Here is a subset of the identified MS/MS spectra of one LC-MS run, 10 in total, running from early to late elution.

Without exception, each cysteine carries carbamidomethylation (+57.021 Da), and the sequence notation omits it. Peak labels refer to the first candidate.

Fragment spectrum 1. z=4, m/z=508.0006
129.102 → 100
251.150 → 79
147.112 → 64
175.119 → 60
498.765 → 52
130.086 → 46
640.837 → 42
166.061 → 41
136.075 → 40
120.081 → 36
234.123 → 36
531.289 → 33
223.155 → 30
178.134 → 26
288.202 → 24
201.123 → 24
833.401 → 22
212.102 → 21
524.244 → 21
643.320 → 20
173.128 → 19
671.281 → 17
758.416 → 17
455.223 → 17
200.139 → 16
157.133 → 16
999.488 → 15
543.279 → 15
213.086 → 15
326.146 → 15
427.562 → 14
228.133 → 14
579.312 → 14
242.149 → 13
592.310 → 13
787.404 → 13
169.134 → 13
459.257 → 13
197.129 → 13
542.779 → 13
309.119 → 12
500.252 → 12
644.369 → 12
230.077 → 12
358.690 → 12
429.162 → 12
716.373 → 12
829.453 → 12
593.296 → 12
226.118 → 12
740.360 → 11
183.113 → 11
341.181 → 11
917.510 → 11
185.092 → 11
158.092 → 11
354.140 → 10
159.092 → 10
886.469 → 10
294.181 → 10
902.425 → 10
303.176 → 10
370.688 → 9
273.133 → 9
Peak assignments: 129.102 -> y1-H2O; 251.150 -> b2; 147.112 -> y1; 130.086 -> y1-NH3; 120.081 -> imm. F; 223.155 -> a2; 455.223 -> internal PDKN; 999.488 -> y9; 326.146 -> internal NPN; 579.312 -> y5; 787.404 -> y7; 500.252 -> y9++; 358.690 -> y6++; 716.373 -> y6; 341.181 -> internal PDK
Candidate: LHPDKNPNNPN[Deamidated]AHGDFLK (prob. 90%)
Molecular formula: C89H133N27O28
Precursor error: -4.0 ppm
Backbone bonds with an ion: 6 of 17
Protein match: DnaJ homolog subfamily C member 10 (Dnajc10, Q9DC23)
Neutral mass: 2027.973 Da
Stretches of unproven order: L1-H2, P3-N9, P10-N11, G14-L17

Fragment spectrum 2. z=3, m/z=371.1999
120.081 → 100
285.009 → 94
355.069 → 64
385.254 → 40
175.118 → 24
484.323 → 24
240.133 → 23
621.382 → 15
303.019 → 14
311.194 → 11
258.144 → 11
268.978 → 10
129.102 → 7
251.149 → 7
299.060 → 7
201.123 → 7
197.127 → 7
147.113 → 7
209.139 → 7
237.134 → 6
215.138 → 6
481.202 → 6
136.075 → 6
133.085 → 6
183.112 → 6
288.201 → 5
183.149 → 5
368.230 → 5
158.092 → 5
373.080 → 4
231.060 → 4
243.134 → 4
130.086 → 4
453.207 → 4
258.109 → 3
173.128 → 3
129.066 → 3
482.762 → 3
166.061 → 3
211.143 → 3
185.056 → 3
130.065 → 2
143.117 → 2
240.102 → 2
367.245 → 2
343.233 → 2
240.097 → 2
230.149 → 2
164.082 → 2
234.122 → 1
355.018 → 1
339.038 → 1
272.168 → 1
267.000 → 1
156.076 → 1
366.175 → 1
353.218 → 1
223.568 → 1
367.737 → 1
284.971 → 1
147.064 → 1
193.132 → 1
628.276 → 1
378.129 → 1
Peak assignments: 120.081 -> imm. F; 385.254 -> y3; 175.118 -> y1; 484.323 -> y4; 621.382 -> y5; 311.194 -> y5++; 481.202 -> internal N[Deamidated]DIH; 288.201 -> y2; 368.230 -> y3-NH3; 158.092 -> y1-NH3; 482.762 -> y8++; 367.245 -> y3-H2O; 366.175 -> internal DIH; 367.737 -> y6++; 193.132 -> y3++; 628.276 -> b5; 378.129 -> b3
Candidate: FN[Deamidated]DIHVPIR (prob. 98%)
Molecular formula: C51H78N14O14
Precursor error: -3.9 ppm
Backbone bonds with an ion: 7 of 8
Protein match: Sister chromatid cohesion protein PDS5 homolog B (Pds5b, Q4VA53)
Neutral mass: 1110.578 Da
Stretches of unproven order: N2-D3

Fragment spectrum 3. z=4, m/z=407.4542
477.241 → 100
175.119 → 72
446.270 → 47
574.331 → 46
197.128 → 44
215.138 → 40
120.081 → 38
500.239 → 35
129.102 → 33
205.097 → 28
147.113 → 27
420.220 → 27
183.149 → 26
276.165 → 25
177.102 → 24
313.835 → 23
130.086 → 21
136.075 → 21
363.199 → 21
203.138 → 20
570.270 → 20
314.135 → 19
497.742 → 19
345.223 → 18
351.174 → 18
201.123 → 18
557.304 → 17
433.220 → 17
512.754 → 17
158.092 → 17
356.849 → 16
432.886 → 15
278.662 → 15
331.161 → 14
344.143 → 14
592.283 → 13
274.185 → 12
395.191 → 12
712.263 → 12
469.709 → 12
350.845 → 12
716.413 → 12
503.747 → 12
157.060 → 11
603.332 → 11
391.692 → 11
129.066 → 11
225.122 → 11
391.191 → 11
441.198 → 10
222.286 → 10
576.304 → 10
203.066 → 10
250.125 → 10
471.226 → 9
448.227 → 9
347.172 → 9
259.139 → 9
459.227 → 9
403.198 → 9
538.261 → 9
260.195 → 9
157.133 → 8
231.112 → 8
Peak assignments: 477.241 -> y5; 175.119 -> y1; 420.220 -> y4; 276.165 -> y2; 363.199 -> y3; 314.135 -> b3-NH3; 158.092 -> y1-NH3; 331.161 -> b3; 592.283 -> y11++; 469.709 -> b8++; 576.304 -> y6; 259.139 -> y2-NH3; 459.227 -> y5-H2O; 403.198 -> precursor-NH3++++
Candidate: KSDIDEIVLVGGSTR + a calcium ion in place of two protons (+37.947 Da) (site open) (prob. 90%)
Protein match: Endoplasmic reticulum chaperone BiP (Hspa5, P20029)
Neutral mass: 1625.788 Da

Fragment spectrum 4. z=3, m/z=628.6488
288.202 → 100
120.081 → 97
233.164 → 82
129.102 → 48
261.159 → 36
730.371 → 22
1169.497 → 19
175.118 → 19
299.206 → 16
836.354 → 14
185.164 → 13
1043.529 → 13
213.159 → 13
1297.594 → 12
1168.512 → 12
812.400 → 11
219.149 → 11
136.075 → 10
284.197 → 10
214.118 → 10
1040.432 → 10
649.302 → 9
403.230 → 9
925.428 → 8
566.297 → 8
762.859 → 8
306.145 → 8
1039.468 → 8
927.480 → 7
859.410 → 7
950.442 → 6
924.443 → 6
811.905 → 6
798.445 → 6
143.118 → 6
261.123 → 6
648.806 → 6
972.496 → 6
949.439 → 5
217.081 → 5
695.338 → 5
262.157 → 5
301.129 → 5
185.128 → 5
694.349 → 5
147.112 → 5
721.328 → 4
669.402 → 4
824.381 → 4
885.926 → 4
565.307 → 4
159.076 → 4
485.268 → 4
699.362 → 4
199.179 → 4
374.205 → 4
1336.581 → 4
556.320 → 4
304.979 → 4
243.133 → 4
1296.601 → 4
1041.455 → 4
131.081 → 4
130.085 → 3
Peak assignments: 288.202 -> y2; 120.081 -> imm. F; 233.164 -> a2; 261.159 -> b2; 1169.497 -> y9; 175.118 -> y1; 299.206 -> internal GIK; 1043.529 -> b10-NH3; 1297.594 -> y10; 812.400 -> y14++; 136.075 -> imm. Y; 214.118 -> internal VGG; 649.302 -> y10++; 403.230 -> y3; 925.428 -> y7; 566.297 -> y4; 762.859 -> y13++; 217.081 -> internal DT; 695.338 -> y5; 824.381 -> y6; 885.926 -> y15++
Candidate: IFVGGIKEDTEEYN[Deamidated]LR (prob. 99%)
Molecular formula: C84H130N20O29
Precursor error: -3.5 ppm
Backbone bonds with an ion: 12 of 15
Neutral mass: 1882.925 Da
Stretches of unproven order: G4-I6, E8-D9

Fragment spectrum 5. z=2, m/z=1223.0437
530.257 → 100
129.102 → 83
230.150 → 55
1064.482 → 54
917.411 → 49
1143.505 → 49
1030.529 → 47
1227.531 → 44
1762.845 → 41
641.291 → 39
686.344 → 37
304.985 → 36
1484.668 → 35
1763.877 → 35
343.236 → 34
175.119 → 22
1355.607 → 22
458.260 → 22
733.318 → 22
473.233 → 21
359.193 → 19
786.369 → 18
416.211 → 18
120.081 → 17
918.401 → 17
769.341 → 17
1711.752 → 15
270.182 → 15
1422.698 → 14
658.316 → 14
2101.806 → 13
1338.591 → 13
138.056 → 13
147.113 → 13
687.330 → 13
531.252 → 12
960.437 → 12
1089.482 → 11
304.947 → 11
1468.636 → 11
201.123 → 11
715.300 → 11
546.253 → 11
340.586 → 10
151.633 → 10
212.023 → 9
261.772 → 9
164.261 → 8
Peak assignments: 530.257 -> y6; 129.102 -> y1-H2O; 230.150 -> b2; 1064.482 -> y10; 917.411 -> y9; 1227.531 -> y11; 641.291 -> y7-NH3; 1484.668 -> y13; 343.236 -> b3; 1355.607 -> y12; 458.260 -> b4; 733.318 -> b6; 473.233 -> y5; 359.193 -> y3; 786.369 -> y8; 416.211 -> y4; 120.081 -> imm. F; 769.341 -> y8-NH3; 1711.752 -> y15; 658.316 -> y7; 1338.591 -> y12-NH3; 147.113 -> y1; 960.437 -> b8; 1089.482 -> b9; 715.300 -> b6-H2O
Candidate: TKIDCDNLEQYFMQQGGGPDK selected as M+1 (prob. 99%)
Molecular formula: C103H158N28O37S2
Backbone bonds with an ion: 16 of 20
Protein match: ATP-dependent RNA helicase DDX1 (Ddx1, Q91VR5)
Neutral mass: 2444.073 Da (M+1 peak)
Stretches of unproven order: T1-K2, C5-D6, N7-L8, P19-D20

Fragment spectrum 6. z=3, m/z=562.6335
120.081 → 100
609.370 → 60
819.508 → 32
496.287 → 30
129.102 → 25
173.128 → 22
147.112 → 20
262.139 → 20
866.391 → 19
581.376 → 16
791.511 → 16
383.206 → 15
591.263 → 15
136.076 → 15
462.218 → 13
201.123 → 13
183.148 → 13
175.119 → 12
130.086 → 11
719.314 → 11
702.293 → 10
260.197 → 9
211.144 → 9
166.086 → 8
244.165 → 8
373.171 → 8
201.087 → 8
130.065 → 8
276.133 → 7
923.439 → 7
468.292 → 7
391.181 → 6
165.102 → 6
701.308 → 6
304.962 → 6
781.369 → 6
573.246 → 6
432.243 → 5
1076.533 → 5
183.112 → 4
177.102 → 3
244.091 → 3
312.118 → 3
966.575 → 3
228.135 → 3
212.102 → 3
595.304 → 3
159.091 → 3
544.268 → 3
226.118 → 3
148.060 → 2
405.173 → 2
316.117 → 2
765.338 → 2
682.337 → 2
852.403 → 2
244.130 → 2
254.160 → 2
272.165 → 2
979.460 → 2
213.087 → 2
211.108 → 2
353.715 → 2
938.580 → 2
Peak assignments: 120.081 -> imm. F; 609.370 -> b5; 819.508 -> b7; 496.287 -> b4; 129.102 -> y1-H2O; 147.112 -> y1; 262.139 -> y2; 866.391 -> y7; 581.376 -> a5; 791.511 -> a7; 383.206 -> b3; 591.263 -> y5; 462.218 -> y4; 183.148 -> internal LP-CO; 130.086 -> y1-NH3; 719.314 -> y6; 702.293 -> y6-NH3; 211.144 -> internal LP; 373.171 -> y3-H2O; 201.087 -> internal EA; 276.133 -> internal FQ; 468.292 -> a4; 391.181 -> y3; 701.308 -> y6-H2O; 573.246 -> y5-H2O; 1076.533 -> y9; 966.575 -> b8; 595.304 -> y10++; 405.173 -> internal FQE; 244.130 -> y2-H2O; 254.160 -> b2; 353.715 -> b6++; 938.580 -> a8
Candidate: RPEILPLFQEAEDK selected as M+1 (prob. 99%)
Molecular formula: C76H121N19O24
Backbone bonds with an ion: 12 of 13
Protein match: Cytoplasmic dynein 2 heavy chain 1 (Dync2h1, Q45VK7)
Neutral mass: 1684.879 Da (M+1 peak)
Stretches of unproven order: R1-P2

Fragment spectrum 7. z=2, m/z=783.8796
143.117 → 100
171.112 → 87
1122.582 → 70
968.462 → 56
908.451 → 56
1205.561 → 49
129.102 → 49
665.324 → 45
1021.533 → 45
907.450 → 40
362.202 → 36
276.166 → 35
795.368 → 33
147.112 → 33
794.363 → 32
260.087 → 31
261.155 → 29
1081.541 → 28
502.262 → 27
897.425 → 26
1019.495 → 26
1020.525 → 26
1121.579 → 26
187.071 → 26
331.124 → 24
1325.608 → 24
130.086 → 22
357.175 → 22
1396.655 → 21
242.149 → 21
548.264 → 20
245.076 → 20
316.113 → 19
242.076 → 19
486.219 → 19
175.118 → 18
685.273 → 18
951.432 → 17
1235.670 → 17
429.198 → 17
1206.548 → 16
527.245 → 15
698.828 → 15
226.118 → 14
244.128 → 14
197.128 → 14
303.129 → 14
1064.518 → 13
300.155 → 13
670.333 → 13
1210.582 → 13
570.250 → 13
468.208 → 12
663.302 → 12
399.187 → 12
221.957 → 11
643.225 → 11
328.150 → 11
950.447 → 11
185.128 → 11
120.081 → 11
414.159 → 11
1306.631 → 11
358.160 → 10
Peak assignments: 143.117 -> a2; 171.112 -> b2; 968.462 -> y9; 1205.561 -> b12; 129.102 -> y1-H2O; 362.202 -> y3; 147.112 -> y1; 261.155 -> y2; 1081.541 -> y10; 897.425 -> y8; 1019.495 -> b10; 187.071 -> internal AD; 331.124 -> internal DTN; 1325.608 -> y12; 130.086 -> y1-NH3; 357.175 -> b4; 1396.655 -> y13; 242.149 -> b3; 548.264 -> y5; 245.076 -> internal DE; 316.113 -> internal ADE; 486.219 -> b5; 685.273 -> y6; 951.432 -> y9-NH3; 429.198 -> internal LADE; 698.828 -> y13++; 244.128 -> y2-NH3; 1064.518 -> y10-NH3; 300.155 -> internal LAD; 670.333 -> b7; 1210.582 -> y11; 468.208 -> b5-H2O; 663.302 -> y12++; 950.447 -> y9-H2O; 185.128 -> internal LA; 358.160 -> internal DEL
Candidate: GLADELALVDADTNK plus a sodium ion in place of a proton (+21.982 Da), site not determined (prob. 90%)
Neutral mass: 1565.745 Da

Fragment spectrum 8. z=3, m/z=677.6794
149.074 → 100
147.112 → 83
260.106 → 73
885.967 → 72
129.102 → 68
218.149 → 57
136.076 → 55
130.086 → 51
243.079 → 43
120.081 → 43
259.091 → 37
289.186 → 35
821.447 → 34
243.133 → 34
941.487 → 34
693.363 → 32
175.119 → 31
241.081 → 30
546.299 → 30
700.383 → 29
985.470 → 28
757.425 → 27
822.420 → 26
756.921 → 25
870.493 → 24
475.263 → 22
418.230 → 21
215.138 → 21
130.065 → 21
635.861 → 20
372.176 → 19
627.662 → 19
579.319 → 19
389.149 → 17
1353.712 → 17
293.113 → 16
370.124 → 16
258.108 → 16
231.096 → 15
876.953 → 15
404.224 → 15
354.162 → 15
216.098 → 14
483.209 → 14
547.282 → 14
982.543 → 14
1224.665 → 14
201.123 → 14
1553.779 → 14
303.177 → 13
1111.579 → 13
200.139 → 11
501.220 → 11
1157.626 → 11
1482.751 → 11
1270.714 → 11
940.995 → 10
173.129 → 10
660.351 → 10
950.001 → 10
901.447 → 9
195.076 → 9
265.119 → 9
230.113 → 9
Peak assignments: 147.112 -> y1; 260.106 -> b2; 885.967 -> y15++; 129.102 -> y1-H2O; 218.149 -> y2; 130.086 -> y1-NH3; 243.079 -> b2-NH3; 259.091 -> internal EE; 289.186 -> y3; 821.447 -> y14++; 243.133 -> internal EL; 941.487 -> y16-NH3++; 241.081 -> internal EE-H2O; 700.383 -> y12++; 757.425 -> y13++ iso1; 756.921 -> y13++; 870.493 -> y8; 418.230 -> y4; 215.138 -> internal EL-CO; 635.861 -> y11++; 372.176 -> internal EEL; 579.319 -> y10++; 389.149 -> b3; 258.108 -> internal QE; 231.096 -> internal EE-CO; 876.953 -> y15-H2O++; 354.162 -> internal EEL-H2O; 201.123 -> y2-NH3; 200.139 -> y2-H2O; 501.220 -> internal EELE; 1157.626 -> y10; 1270.714 -> y11; 940.995 -> y16-H2O++; 660.351 -> y6; 950.001 -> y16++; 230.113 -> internal QE-CO
Candidate: MQEELEIMRPLLEEAAK selected as M+1 (prob. 99%)
Molecular formula: C87H148N22O29S2
Backbone bonds with an ion: 13 of 16
Protein match: Dynein axonemal heavy chain 1 (Dnah1, E9Q8T7)
Neutral mass: 2030.016 Da (M+1 peak)
Stretches of unproven order: M8-R9, P10-L11, L12-E13

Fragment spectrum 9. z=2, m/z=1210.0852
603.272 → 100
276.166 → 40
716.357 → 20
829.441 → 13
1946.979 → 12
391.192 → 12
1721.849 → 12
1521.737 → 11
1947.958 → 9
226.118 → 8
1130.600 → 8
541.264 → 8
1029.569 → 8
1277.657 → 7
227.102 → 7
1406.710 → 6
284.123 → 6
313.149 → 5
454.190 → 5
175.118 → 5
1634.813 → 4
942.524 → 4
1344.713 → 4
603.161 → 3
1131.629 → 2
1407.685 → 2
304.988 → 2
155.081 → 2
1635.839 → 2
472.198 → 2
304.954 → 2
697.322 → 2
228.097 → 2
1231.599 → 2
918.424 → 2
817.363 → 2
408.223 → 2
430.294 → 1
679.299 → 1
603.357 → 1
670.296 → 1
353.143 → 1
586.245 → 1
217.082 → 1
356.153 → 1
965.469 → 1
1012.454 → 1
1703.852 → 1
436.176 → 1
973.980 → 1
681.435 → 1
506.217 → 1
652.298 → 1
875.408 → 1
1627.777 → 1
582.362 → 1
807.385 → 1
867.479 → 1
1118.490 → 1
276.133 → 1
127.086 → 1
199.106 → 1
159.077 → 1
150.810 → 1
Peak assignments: 603.272 -> y5; 276.166 -> y2; 716.357 -> y6; 829.441 -> y7; 1946.979 -> y17; 391.192 -> y3; 1721.849 -> y15; 1521.737 -> y13; 226.118 -> internal PQ; 1130.600 -> y10; 1029.569 -> y9; 1277.657 -> y11; 227.102 -> internal PE; 1406.710 -> y12; 284.123 -> internal GPE; 313.149 -> internal PQS; 454.190 -> b5-H2O; 175.118 -> y1; 1634.813 -> y14; 942.524 -> y8; 155.081 -> internal GP; 472.198 -> b5; 697.322 -> b7; 228.097 -> b3-H2O; 679.299 -> b7-H2O; 586.245 -> y5-NH3; 217.082 -> internal DT; 965.469 -> y17-NH3++; 1012.454 -> b10; 1703.852 -> y15-H2O; 973.980 -> y17++; 506.217 -> y4; 127.086 -> internal GP-CO; 199.106 -> internal PE-CO
Candidate: TSGPEPQSLDEFTSLLIPDDTR selected as M+1 (prob. 99%)
Molecular formula: C104H164N26O40
Backbone bonds with an ion: 16 of 21
Neutral mass: 2418.156 Da (M+1 peak)
Stretches of unproven order: T1-E5, P6-Q7

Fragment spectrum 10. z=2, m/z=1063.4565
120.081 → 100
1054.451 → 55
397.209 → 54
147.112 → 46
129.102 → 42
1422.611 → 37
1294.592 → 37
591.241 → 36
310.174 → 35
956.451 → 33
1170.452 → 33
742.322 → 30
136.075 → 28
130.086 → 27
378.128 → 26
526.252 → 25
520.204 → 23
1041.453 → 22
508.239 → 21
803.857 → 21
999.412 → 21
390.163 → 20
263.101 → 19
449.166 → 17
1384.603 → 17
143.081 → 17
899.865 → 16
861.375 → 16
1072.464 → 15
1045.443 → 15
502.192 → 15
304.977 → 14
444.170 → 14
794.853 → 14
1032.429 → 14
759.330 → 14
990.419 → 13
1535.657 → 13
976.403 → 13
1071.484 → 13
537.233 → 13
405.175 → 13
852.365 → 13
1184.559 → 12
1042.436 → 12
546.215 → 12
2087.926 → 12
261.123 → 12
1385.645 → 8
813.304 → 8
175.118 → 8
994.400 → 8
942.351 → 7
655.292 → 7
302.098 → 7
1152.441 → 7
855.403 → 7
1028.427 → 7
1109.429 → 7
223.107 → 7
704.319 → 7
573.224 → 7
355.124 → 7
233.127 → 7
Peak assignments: 120.081 -> imm. F; 1054.451 -> precursor-H2O++; 397.209 -> y3; 147.112 -> y1; 129.102 -> y1-H2O; 1422.611 -> y12; 591.241 -> b6; 310.174 -> y2; 956.451 -> y8; 1170.452 -> b11; 742.322 -> y6; 136.075 -> imm. Y; 130.086 -> y1-NH3; 378.128 -> internal FDD; 526.252 -> y4; 520.204 -> b5; 508.239 -> y4-H2O; 803.857 -> y14++; 263.101 -> internal FD; 449.166 -> internal AFDD; 1384.603 -> b13; 143.081 -> b2; 861.375 -> y15++; 502.192 -> b5-H2O; 794.853 -> y14-H2O++; 759.330 -> y13-H2O++; 1535.657 -> y13; 1071.484 -> y9; 405.175 -> b4; 852.365 -> y15-H2O++; 1184.559 -> y10; 942.351 -> b9; 655.292 -> y5; 302.098 -> internal DDA; 1152.441 -> b11-H2O; 855.403 -> y7; 704.319 -> b7; 573.224 -> b6-H2O
Candidate: AAFDDAIAELDTLSEESYK plus a calcium ion in place of two protons (+37.947 Da), site not determined (prob. 90%)
Protein match: 14-3-3 protein epsilon (Ywhae, P62259)
Neutral mass: 2124.898 Da

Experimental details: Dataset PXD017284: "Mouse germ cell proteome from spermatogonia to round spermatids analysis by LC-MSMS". The sample under study is from Mus musculus. Sample details: material: male germ cells; time: round spermatids; fraction: fraction 1. Cleavage enzyme: trypsin. Instrument and fragmentation method: Q Exactive HF, HCD.